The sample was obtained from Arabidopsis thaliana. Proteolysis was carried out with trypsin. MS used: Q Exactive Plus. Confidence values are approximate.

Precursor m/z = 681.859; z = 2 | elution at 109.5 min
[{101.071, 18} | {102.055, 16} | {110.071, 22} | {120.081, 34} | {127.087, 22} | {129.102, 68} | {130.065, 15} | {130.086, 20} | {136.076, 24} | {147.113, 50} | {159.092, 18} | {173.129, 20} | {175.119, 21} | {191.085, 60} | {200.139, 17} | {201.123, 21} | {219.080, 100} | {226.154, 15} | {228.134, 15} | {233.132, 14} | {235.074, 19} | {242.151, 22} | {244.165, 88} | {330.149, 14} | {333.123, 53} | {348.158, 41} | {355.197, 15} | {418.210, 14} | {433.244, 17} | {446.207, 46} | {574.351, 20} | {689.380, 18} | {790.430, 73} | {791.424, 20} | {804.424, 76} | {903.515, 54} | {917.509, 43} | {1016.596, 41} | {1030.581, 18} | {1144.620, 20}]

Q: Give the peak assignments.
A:
y1 +K	147.11
y2 +P	244.17
y7	804.42
y8 +I	917.51
b2 +M(+15.99)A	219.08
b3 +N	333.12
b4 +L	446.21
y1-H2O	129.10
y1-NH3	130.09
y2-H2O	226.15
y3-H2O	355.20
a2	191.09
a4	418.21
internal-NL-CO	200.14
internal-NL	228.13
Imm-E	102.06
Imm-F	120.08

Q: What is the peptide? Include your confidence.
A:
- M(+15.99)ANLIGFNLEPK (confidence 0.99)